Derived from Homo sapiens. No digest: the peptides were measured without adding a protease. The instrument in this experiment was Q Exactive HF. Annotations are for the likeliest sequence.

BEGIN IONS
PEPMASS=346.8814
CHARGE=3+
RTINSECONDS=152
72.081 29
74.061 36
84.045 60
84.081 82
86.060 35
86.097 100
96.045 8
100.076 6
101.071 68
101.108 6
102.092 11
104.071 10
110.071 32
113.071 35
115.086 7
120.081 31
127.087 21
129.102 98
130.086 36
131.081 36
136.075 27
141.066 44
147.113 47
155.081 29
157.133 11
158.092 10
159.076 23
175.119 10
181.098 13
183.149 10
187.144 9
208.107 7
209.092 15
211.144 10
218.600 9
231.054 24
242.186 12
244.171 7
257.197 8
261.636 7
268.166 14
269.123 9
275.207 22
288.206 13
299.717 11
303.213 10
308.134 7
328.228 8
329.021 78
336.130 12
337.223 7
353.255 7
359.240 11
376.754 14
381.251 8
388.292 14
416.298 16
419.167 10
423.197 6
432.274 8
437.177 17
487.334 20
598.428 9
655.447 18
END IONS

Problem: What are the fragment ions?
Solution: y1 at 147.113; y1++ at 74.061; y2 at 275.207; y3 at 388.292; y5 at 598.428; y5++ at 299.717; y6 at 655.447; y6++ at 328.228; y7++ at 376.754; b2 at 159.076; y1-H2O at 129.102; y1-NH3 at 130.086; y2-H2O at 257.197; y8-NH3++ at 432.274; b2-H2O at 141.066; b3-H2O at 269.123; b5-H2O at 423.197; a2 at 131.081; internal-GPL at 268.166; internal-GPLL at 381.251; Q-NH3 immonium at 84.045; K-NH3 immonium at 84.081; L/I immonium at 86.097; Q immonium at 101.071; K immonium at 101.108

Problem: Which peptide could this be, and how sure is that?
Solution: GTQPGPLLKK (confidence 99%)

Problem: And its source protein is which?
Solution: Inter-alpha-trypsin inhibitor heavy chain H5 (ITIH5, Q86UX2), residues 656 to 665.

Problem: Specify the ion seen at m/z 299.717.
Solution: Assignment for m/z 299.717: y5++, i.e. the last 5 residues (PLLKK), charge 2+.

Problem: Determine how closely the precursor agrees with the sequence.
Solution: Error -0.9 ppm vs. calculated m/z 346.8817.

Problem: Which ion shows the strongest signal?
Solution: Ion: L/I immonium. m/z: 86.097. Corresponds to the immonium ion of leucine or isoleucine.